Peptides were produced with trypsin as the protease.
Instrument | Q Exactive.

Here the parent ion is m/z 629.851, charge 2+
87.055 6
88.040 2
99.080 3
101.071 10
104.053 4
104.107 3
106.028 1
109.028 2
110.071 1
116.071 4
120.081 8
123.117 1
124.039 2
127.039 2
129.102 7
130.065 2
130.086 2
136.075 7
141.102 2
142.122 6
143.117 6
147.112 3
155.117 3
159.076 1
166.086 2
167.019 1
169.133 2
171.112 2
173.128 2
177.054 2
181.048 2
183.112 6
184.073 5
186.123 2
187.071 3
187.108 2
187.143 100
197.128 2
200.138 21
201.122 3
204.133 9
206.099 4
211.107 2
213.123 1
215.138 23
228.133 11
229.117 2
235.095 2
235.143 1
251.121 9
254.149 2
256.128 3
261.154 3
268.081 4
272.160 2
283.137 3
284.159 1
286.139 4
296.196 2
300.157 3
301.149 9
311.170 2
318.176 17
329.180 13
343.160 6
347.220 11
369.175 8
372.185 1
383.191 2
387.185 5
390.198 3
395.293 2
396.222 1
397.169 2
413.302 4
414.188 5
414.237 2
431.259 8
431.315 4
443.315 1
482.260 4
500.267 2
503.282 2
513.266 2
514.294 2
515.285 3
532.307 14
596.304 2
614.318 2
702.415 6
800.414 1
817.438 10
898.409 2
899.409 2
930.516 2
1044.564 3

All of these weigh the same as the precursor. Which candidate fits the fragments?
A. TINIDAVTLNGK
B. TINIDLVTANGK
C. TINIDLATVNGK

A

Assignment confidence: 0.99
Peak labels: 87.055: imm N, 88.040: imm D, 129.102: y1-H2O, 130.086: y1-NH3, 143.117: int. AV-CO, 147.112: y1, 159.076: int. DA-CO, 171.112: int. AV, 173.128: int. VT-CO, 183.112: int. VT-H2O, 186.123: y2-H2O, 187.071: int. DA, 187.108: y2-NH3, 187.143: a2, 197.128: b2-H2O, 200.138: int. IN-CO, 201.122: int. VT, 204.133: y2, 215.138: b2, 228.133: int. IN, 229.117: int. ID, 254.149: int. AVT-H2O, 272.160: int. AVT, 286.139: int. DAV, 300.157: int. IDA, 301.149: y3-NH3, 311.170: b3-H2O, 318.176: y3, 329.180: b3, 343.160: int. NID, 387.185: int. DAVT, 414.237: y4-NH3, 431.259: y4, 514.294: y5-H2O, 515.285: y5-NH3, 532.307: y5, 702.415: y7, 800.414: y8-NH3, 817.438: y8, 930.516: y9, 1044.564: y10